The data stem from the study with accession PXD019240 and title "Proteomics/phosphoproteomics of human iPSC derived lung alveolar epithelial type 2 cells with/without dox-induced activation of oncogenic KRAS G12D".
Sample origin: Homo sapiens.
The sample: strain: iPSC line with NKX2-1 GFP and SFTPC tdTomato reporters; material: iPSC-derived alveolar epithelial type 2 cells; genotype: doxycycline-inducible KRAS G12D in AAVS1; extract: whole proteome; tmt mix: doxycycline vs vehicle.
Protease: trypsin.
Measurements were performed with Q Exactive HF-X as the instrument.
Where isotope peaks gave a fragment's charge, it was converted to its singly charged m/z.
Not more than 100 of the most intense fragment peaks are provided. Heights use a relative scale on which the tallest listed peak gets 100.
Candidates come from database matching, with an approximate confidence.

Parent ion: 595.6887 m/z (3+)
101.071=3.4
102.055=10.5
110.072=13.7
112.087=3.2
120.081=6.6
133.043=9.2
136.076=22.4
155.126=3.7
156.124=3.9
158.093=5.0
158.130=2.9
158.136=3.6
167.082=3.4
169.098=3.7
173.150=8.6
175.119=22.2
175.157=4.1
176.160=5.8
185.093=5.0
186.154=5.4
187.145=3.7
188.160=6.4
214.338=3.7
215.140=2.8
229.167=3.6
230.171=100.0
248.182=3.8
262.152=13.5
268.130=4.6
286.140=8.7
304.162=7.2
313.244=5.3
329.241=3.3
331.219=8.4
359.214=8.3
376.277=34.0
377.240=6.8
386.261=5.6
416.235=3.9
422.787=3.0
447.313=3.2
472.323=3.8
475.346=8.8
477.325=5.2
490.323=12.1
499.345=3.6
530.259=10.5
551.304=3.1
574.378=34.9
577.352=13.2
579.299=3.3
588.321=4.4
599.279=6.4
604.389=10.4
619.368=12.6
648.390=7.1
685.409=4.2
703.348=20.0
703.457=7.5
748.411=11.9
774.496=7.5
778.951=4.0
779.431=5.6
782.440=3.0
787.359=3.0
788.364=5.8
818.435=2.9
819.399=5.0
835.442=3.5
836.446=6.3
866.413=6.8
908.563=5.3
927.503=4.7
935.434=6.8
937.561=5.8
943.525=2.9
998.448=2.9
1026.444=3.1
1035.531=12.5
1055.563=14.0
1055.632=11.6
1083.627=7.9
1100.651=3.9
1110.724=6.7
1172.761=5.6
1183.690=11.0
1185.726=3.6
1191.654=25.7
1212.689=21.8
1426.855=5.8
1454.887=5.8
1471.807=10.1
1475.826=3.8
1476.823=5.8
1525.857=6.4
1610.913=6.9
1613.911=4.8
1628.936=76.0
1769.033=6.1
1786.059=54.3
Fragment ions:
ion	m/z
imm. Q	101.071
imm. E	102.055
imm. F	120.081
imm. Y	136.076
cleaved tag	230.171
a1	331.219
b1	359.214
y1	376.277
b2	416.235
y2	477.325
a3	551.304
y3	574.378
b3	579.299
a5	1055.632
b5	1083.627
y8	1426.855
Plausible peptides:
  [TMT6plex]-EGYK[TMT6plex]FQPTK[TMT6plex] - very high
PTMs: a TMT 6/10/11-plex tag on the N-terminus, a TMT 6/10/11-plex tag on K4 and a TMT 6/10/11-plex tag on K9
Calculated monoisotopic mass: 1784.0441 Da
Precursor error: +0.1 ppm
Bonds covered: 7 of 8
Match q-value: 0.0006
Source protein: E3 ubiquitin-protein ligase UBR4 (UBR4, Q5T4S7)
Organism: Homo sapiens
Precursor neutral mass: 1784.044 Da
Order not fixed by the main ion series: K4-F5